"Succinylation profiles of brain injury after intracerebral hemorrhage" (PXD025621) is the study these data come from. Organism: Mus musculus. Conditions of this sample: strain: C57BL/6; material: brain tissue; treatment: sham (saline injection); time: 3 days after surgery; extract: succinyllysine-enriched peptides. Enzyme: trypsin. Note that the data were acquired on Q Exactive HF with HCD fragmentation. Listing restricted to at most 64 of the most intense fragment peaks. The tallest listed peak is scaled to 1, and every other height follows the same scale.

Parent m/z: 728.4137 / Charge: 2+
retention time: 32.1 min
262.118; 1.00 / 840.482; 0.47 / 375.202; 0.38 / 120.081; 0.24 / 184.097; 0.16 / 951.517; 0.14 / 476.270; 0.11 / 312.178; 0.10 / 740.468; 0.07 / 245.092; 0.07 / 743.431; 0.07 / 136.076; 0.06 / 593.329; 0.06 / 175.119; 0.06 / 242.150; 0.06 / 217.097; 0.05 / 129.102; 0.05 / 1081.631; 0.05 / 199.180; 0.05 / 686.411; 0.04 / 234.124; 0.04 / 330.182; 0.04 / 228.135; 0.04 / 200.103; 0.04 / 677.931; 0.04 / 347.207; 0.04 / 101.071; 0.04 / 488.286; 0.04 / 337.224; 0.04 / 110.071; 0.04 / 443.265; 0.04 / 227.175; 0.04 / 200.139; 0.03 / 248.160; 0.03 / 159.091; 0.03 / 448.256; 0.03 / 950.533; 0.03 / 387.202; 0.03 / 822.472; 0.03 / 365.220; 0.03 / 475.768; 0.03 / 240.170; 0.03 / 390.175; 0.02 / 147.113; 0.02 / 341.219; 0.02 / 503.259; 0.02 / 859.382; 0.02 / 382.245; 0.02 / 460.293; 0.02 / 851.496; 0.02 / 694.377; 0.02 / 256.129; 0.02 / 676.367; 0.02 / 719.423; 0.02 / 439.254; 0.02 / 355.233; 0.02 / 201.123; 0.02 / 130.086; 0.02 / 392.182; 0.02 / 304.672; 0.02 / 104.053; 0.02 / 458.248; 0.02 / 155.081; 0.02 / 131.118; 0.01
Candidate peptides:
#1 FNIIQPGPIK[Succinyl]TK (confidence 99%)
PTMs: succinylation on K10
Precursor error: -0.3 ppm
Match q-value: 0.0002
Protein's organism: Mus musculus
Order not shown by the fragments: F1-N2, P8-I9
Peaks accounted for:
262.118; 1.00 (b2) / 840.482; 0.47 (y7) / 375.202; 0.38 (b3) / 120.081; 0.24 (immonium F) / 184.097; 0.16 (unassigned) / 951.517; 0.14 (y8-NH3) / 476.270; 0.11 (y3) / 312.178; 0.10 (unassigned) / 740.468; 0.07 (unassigned) / 245.092; 0.07 (b2-NH3) / 743.431; 0.07 (y6) / 136.076; 0.06 (unassigned) / 593.329; 0.06 (int. PGPIK[Succinyl]) / 175.119; 0.06 (unassigned) / 242.150; 0.06 (int. IQ) / 217.097; 0.05 (unassigned) / 129.102; 0.05 (y1-H2O) / 1081.631; 0.05 (y9) / 199.180; 0.05 (int. II-CO) / 686.411; 0.04 (y5) / 234.124; 0.04 (a2) / 330.182; 0.04 (unassigned) / 228.135; 0.04 (int. NI) / 200.103; 0.04 (unassigned) / 677.931; 0.04 (unassigned) / 347.207; 0.04 (a3) / 101.071; 0.04 (immonium Q) / 488.286; 0.04 (b4) / 337.224; 0.04 (unassigned) / 110.071; 0.04 (unassigned) / 443.265; 0.04 (unassigned) / 227.175; 0.04 (int. II) / 200.139; 0.03 (int. NI-CO) / 248.160; 0.03 (y2) / 159.091; 0.03 (unassigned) / 448.256; 0.03 (unassigned) / 950.533; 0.03 (y8-H2O) / 387.202; 0.03 (unassigned) / 822.472; 0.03 (y7-H2O) / 365.220; 0.03 (int. PGPI) / 475.768; 0.03 (y8-H2O²⁺) / 240.170; 0.03 (unassigned) / 390.175; 0.02 (unassigned) / 147.113; 0.02 (y1) / 341.219; 0.02 (int. NII) / 503.259; 0.02 (unassigned) / 859.382; 0.02 (unassigned) / 382.245; 0.02 (unassigned) / 460.293; 0.02 (a4) / 851.496; 0.02 (unassigned) / 694.377; 0.02 (int. PGPIK[Succinyl]T) / 256.129; 0.02 (unassigned) / 676.367; 0.02 (unassigned) / 719.423; 0.02 (unassigned) / 439.254; 0.02 (int. PIK[Succinyl]) / 355.233; 0.02 (int. IIQ) / 201.123; 0.02 (unassigned) / 130.086; 0.02 (y1-NH3) / 392.182; 0.02 (unassigned) / 304.672; 0.02 (unassigned) / 104.053; 0.02 (unassigned) / 458.248; 0.02 (unassigned) / 155.081; 0.02 (int. PG) / 131.118; 0.01 (unassigned)